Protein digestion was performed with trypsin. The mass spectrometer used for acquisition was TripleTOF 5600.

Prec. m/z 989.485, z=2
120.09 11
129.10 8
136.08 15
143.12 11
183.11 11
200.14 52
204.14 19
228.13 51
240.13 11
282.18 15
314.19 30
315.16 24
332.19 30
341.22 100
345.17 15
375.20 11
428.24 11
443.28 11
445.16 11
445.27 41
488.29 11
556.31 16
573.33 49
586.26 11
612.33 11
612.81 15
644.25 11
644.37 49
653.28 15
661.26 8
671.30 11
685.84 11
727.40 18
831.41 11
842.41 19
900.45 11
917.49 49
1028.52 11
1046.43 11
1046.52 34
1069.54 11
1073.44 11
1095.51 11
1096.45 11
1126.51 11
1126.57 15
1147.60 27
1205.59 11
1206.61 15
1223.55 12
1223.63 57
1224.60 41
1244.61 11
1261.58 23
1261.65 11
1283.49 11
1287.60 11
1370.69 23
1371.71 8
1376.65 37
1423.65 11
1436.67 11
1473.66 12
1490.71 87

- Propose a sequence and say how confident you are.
  NLLFNDNTEC(cam)LAQLQGK
Posterior probability: 0.99
Runners-up: -

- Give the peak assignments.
  b3 (341.22); y13 (1490.71); a2 (200.14); b2 (228.13); y6 (644.37); y5 (573.33); y8 (917.49); y4 (445.27); y12 (1376.65); y9 (1046.52); y3 (332.19); y10 (1147.60); y3-NH3 (315.16); y2 (204.14); y5-NH3 (556.31); y13-NH3 (1473.66); internal LFN (375.20); b4 (488.29); b7 (831.41); y8-NH3 (900.45); y9-H2O (1028.52); y11-NH3 (1244.61); y1-H2O (129.10)

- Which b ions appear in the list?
  b2, b3, b4 and b7.

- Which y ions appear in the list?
  y2, y3, y4, y5, y6, y8, y9, y10, y12 and y13.

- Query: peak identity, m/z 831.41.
  m/z 831.41 is assigned as b7, that is, the first 7 residues (NLLFNDN), charge 1+.

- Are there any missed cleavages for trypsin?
  None were missed.